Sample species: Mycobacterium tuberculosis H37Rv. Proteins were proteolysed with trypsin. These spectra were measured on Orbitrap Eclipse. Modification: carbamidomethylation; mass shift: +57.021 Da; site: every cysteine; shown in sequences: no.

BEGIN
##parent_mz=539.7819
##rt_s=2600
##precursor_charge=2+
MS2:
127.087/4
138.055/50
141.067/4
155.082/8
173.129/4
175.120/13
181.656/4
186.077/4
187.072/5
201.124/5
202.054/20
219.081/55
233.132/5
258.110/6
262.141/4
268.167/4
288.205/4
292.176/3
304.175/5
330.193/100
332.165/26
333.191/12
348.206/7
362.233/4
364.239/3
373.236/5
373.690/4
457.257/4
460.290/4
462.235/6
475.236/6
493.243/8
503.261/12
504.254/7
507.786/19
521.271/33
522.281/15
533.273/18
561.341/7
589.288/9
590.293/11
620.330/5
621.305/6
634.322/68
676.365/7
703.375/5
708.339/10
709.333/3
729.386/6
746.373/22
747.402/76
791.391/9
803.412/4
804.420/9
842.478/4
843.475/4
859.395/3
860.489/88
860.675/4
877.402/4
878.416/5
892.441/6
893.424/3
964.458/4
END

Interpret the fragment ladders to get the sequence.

Precursor at m/z 539.7819 and 2+, hence neutral mass 1077.549 Da.

y series read C-terminus first; origin at water plus a proton (19.018):
y1 175.120: +156.102 = R
y3 333.191: +158.071 = perhaps A + S, or G + T (order unknown)
y4 462.235: +129.044 = E
y5 533.273: +71.038 = A
y6 634.322: +101.049 = T
y7 747.402: +113.080 = L/I
y8 860.489: +113.087 = L/I
Last y -> MH+ (whole peptide): 218.07 = perhaps A + M(+15.99), or M + S (order unknown)

Reading the b ions from the N-terminus, with a proton (1.007) as the start:
b2 219.081: +218.074 = perhaps A + M(+15.99), or M + S (order unknown)
b3 332.165: +113.084 = L/I
b? 746.373: +414.208 = a gap (residues unknown)
b? 803.412: +57.039 = G
Spacing between the final b ion and MH+ minus water: 257.13 = perhaps A + W, or E + K, or R + T (order unknown)

Joining the ladders at b 803.412 and y 175.120: 101.03 = T

These singly charged ions give only part of the sequence: [218.074]LLTAEGTR. Read L as L or I.

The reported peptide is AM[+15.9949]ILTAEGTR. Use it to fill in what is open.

218.074 = AM[+15.9949] (calculated 218.073)
Calculated mass 1077.549 Da; observed 1077.549 Da.

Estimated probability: 0.99
Ions assigned:
b2-CH4SO: 155.082
y1: 175.120
b2: 219.081
int(AEG): 258.110
b3-CH4SO: 268.167
a3: 304.175
b3: 332.165
y3: 333.191
y4: 462.235
precursor-CH4SO(2+): 507.786
y5: 533.273
y6: 634.322
y7-H2O: 729.386
b7: 746.373
y7: 747.402
b8: 803.412
y8-H2O: 842.478
y8-NH3: 843.475
y8: 860.489
Probably mixed in: ADTDDTATLR [z=2] - b2 187.072, y2 288.205, y4 460.290, y5 561.341, y6 676.365, y7 791.391, y8 892.441